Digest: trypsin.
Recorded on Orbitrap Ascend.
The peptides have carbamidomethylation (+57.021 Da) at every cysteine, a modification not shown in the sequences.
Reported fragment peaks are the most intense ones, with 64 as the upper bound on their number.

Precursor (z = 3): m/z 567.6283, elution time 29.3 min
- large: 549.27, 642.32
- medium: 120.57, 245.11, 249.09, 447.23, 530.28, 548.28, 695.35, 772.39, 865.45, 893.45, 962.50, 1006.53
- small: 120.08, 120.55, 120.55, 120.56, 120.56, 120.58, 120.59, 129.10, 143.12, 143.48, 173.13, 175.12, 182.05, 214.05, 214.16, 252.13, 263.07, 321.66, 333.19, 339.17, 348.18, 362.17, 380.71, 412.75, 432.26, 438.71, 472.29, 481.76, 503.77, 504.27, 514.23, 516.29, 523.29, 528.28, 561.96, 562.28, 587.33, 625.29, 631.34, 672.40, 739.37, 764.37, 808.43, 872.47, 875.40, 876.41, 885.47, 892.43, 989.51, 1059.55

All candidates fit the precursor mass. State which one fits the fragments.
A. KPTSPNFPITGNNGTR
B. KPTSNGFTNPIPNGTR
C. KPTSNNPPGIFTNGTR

C, peptide KPTSNNPPGIFTNGTR. Looking at matched b and y ions, we get 4 for A, 4 for B and 19 for C.

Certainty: very strong, 99%
Explained peaks:
mz,ion
120.08,immonium F
175.12,y(1)
252.13,internal-PPG
321.66,b(6)++
333.19,y(3)
339.17,y(6)-H2O++
348.18,y(6)++
438.71,b(9)-NH3++
447.23,y(4)
481.76,y(9)++
503.77,b(10)++
504.27,b(10)++ 13C
514.23,internal-PTSNN
528.28,b(5)
530.28,y(10)++
548.28,y(5)
561.96,prec-NH3+++
625.29,b(6)-NH3
642.32,b(6)
695.35,y(6)
739.37,b(7)
808.43,y(7)
865.45,y(8)
893.45,b(9)
962.50,y(9)
989.51,b(10)-NH3
1006.53,b(10)
1059.55,y(10)